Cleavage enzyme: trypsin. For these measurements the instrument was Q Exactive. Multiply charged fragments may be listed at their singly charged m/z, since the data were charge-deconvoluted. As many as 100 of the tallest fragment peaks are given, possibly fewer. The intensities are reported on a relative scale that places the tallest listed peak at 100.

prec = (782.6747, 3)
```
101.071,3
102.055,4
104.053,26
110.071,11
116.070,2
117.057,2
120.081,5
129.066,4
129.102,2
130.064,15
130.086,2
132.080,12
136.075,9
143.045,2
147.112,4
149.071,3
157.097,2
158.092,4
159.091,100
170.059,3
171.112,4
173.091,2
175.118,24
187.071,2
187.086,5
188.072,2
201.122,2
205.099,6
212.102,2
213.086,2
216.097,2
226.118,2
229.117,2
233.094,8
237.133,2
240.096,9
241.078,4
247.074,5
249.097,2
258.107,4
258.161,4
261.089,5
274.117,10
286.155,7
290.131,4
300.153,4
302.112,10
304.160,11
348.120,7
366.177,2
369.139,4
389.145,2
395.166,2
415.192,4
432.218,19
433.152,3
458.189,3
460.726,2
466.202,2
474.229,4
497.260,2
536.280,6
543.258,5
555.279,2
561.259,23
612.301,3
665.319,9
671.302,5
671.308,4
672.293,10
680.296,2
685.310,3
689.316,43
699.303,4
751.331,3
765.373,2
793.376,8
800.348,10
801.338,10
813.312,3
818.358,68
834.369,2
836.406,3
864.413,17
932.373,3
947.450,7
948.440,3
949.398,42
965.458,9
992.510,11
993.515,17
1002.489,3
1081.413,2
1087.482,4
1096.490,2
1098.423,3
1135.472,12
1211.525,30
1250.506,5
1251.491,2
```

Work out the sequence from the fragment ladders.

The precursor ion (m/z 782.6747, charge 3+) has a neutral mass of 2345.002 Da.

From the C-terminus, the y series, with water plus one proton (19.018) as its origin:
y1 175.118: +156.100 = R
y2 304.160: +129.042 = E
y3 432.218: +128.058 = Q
y4 561.259: +129.041 = E
y5 689.316: +128.057 = Q
y6 818.358: +129.042 = E
y7 949.398: +131.040 = M
y8 1135.472: +186.074 = W
y9 1250.506: +115.034 = D
Delta (MH+ - last y): 1095.50 = residues not identified by this step

b series, reading in from the N-terminus, initial value a proton (1.007):
b2 171.112: +170.105 = a gap that fits A + V, or G + L/I (order open)
b3 300.153: +129.041 = E
b5 536.280: +236.127 = a gap that fits H + V (order open)
b6 665.319: +129.039 = E
b 793.376: +128.057 = a gap that fits Q, or A + G (order open)
b 864.413: +71.037 = A
b 965.458: +101.045 = T
b 1096.490: +131.032 = M
b 1211.525: +115.035 = D

Putting the steps together: <170.105>E<236.127>E<128.057>ATMDWMEQEQER. This is not a full sequence.

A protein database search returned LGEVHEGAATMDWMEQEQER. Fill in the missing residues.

Gap 170.105 -> LG (170.106)
Gap 236.127 -> VH (236.127)
Gap 128.057 -> GA (128.059)
The whole peptide comes to 2345.005 Da, against 2345.002 measured.

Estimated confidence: 99%
Annotated peaks: 101.071 imm Q; 102.055 imm E; 104.053 imm M; 110.071 imm H; 129.066 int GA; 158.092 y1-NH3; 159.091 imm W; 171.112 b2; 173.091 int AT; 175.118 y1; 187.071 int GE; 201.122 int EV-CO; 205.099 int TM-CO; 229.117 int EV; 233.094 int TM; 237.133 int VH; 240.096 int EQ-H2O; 247.074 int MD; 258.107 int EQ; 261.089 int ME; 274.117 int DW-CO; 300.153 b3; 302.112 int DW; 304.160 y2; 348.120 int TMD; 366.177 int EVH; 389.145 int MEQ; 395.166 int HEGA; 415.192 y3-NH3; 432.218 y3; 433.152 int MDW; 466.202 y7-H2O²⁺; 474.229 b10-H2O²⁺; 536.280 b5; 561.259 y4; 665.319 b6; 671.308 y5-H2O; 672.293 y5-NH3; 689.316 y5; 699.303 b13²⁺; 793.376 b8; 800.348 y6-H2O; 801.338 y6-NH3; 818.358 y6; 864.413 b9; 932.373 y7-NH3; 947.450 b10-H2O; 949.398 y7; 965.458 b10; 1096.490 b11; 1135.472 y8; 1211.525 b12; 1250.506 y9